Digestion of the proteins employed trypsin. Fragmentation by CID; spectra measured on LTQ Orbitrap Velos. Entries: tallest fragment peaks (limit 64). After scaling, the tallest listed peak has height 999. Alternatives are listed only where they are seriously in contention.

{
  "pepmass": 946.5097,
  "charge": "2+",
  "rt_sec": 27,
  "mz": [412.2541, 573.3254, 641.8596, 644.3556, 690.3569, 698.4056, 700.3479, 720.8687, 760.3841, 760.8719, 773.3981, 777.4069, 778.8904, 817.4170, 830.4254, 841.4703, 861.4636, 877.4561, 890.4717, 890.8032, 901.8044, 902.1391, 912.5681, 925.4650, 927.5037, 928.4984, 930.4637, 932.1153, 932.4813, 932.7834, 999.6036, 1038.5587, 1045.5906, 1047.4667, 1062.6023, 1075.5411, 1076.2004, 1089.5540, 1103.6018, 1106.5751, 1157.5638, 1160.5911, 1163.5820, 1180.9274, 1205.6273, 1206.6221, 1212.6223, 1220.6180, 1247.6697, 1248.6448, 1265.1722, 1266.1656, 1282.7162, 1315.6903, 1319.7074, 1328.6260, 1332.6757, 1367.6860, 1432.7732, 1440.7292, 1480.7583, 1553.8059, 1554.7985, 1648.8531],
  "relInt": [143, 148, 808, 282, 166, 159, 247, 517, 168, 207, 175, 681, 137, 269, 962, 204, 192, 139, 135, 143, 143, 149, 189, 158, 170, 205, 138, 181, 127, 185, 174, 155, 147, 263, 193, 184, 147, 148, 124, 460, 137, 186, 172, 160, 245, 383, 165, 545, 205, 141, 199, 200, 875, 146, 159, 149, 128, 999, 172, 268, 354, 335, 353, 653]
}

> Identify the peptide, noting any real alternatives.
IGIGAIFNYLGEALTDPK
Estimated confidence: very strong, 99%
Not ruled out: -

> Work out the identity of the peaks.
- 412.2541: b5
- 573.3254: y5
- 644.3556: y6
- 773.3981: y7
- 830.4254: y8
- 861.4636: y16(2+)
- 932.4813: b9-NH3
- 1045.5906: b10-NH3
- 1062.6023: b10
- 1089.5540: y10-NH3
- 1106.5751: y10
- 1220.6180: y11
- 1248.6448: b12
- 1319.7074: b13
- 1367.6860: y12
- 1432.7732: b14
- 1480.7583: y13
- 1648.8531: b16

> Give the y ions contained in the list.
y5, y6, y7, y8, y10, y11, y12, y13 and y16.

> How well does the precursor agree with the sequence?
The expected m/z is 946.5118, making the error -2.3 ppm.

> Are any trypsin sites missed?
It has none.